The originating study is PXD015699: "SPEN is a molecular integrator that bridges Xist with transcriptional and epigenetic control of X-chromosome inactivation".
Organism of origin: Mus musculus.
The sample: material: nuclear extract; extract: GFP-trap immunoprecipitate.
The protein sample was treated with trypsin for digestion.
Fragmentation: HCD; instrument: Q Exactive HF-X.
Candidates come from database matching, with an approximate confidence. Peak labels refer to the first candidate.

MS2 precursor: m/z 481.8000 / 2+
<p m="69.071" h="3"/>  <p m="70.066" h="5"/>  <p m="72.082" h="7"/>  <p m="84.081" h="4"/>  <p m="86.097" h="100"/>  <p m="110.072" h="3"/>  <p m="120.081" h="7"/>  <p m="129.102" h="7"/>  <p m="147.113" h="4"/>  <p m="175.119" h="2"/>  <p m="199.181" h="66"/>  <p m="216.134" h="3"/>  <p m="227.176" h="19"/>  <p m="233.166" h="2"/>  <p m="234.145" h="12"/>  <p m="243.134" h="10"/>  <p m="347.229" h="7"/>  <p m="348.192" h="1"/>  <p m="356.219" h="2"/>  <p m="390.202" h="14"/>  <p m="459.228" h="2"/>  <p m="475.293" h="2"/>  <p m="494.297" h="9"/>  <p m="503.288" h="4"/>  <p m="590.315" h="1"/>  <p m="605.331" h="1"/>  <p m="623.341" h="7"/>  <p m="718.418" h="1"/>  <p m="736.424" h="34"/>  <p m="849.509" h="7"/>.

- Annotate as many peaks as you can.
  147.113 → y1+
234.145 → y2+
347.229 → y3+
494.297 → y4+
623.341 → y5+
736.424 → y6+
849.509 → y7+
227.176 → b2+
129.102 → y1-H2O+
216.134 → y2-H2O+
605.331 → y5-H2O+
718.418 → y6-H2O+
199.181 → a2+
243.134 → internal LE
348.192 → internal FLS
356.219 → internal ILE
390.202 → internal LEF
503.288 → internal ILEF
84.081 → imm. K-NH3
86.097 → imm. L/I
120.081 → imm. F

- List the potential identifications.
  IILEFLSK
How sure: 99%

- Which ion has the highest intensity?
  mz=86.097; ion=imm. L/I; description=the immonium ion of leucine or isoleucine

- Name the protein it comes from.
  DNA mismatch repair protein Msh2 (Msh2, P43247), residues 883 to 890.